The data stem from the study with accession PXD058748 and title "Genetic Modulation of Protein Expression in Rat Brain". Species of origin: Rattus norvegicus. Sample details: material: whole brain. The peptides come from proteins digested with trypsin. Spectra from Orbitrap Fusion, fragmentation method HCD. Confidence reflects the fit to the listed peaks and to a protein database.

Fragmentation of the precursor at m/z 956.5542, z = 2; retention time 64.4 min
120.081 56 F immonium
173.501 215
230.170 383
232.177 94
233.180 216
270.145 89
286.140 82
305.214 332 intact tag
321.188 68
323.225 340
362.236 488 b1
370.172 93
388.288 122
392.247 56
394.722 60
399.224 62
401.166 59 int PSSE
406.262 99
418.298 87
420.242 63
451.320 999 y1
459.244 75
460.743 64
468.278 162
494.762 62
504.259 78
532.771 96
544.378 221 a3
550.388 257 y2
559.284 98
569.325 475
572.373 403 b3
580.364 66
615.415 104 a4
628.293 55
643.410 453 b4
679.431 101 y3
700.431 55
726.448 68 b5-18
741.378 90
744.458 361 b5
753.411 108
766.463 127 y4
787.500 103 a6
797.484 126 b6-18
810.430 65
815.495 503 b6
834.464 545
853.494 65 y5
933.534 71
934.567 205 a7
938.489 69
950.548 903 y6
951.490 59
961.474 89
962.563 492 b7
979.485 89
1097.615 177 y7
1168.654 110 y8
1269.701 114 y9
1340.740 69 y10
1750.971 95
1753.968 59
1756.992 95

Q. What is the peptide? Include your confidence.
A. [TMTpro]-GPLATAFPSSEVK[TMTpro], probability 99%